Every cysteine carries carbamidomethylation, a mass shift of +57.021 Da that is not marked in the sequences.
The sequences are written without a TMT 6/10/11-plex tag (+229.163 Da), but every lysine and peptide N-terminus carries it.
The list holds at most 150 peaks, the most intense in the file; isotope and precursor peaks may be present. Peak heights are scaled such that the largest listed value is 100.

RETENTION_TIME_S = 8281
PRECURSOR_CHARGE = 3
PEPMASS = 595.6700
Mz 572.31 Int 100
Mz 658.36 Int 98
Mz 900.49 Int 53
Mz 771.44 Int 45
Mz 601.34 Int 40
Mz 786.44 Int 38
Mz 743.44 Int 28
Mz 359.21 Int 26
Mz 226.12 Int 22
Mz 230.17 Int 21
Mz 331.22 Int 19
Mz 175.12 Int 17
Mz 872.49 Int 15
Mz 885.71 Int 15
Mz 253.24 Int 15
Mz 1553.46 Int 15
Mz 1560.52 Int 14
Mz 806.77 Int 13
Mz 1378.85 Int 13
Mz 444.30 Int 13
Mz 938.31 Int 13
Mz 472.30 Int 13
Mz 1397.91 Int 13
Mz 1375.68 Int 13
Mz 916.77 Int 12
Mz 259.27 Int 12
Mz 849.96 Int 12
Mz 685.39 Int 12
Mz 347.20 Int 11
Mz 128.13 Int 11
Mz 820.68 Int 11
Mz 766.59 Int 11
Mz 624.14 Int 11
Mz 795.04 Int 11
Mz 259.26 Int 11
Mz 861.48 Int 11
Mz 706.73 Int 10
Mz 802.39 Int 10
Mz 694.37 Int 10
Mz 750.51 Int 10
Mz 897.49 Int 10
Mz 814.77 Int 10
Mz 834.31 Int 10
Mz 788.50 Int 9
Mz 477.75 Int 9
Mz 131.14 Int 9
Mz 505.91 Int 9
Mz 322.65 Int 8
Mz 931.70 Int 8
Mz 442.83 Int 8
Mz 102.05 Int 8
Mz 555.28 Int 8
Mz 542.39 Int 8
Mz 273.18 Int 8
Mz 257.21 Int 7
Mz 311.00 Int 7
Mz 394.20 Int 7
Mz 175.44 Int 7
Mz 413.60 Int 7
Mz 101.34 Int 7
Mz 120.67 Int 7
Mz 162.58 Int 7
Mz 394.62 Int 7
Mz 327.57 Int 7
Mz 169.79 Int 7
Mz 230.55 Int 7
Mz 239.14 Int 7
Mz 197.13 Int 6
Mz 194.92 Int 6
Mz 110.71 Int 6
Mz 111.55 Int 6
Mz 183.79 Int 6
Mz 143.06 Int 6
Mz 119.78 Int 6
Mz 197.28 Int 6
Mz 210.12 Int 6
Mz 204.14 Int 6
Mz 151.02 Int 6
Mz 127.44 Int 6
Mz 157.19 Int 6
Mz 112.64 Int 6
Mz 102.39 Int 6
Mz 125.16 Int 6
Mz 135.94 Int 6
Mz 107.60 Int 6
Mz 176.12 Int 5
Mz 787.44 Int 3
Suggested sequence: ELEGLEVTLPQATR, 99%
Modified residues: only the fixed ones; Error: -0.1 ppm; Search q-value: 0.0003; Neutral mass: 1783.988 Da; Order not shown by the fragments: P10-Q11, A12-T13
Peak assignments: y1 (175.12), y3 (347.20), y5 (572.31), y6 (685.39), y7 (786.44), b1 (359.21), b2 (472.30), b3 (601.34), b4 (658.36), b5 (771.44), b6 (900.49), y5-17 (555.28), a1 (331.22), a2 (444.30), a5 (743.44), a6 (872.49), int. PQ (226.12), imm E (102.05), cleaved tag (230.17), tag reporter (128.13), tag reporter (131.14), y1+i (176.12), y7+i (787.44)

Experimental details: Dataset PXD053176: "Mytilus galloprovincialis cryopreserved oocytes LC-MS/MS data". Source species: Mytilus galloprovincialis. Recorded for this sample: material: oocytes; multiplexed conditions: seawater control, DMSO 1.5 M, ethylene glycol 1.5 M, each cryoprotectant with flash freezing or monitored slow freezing; fraction: 3. Proteolysis was carried out with trypsin. Data acquired on LTQ Orbitrap Elite.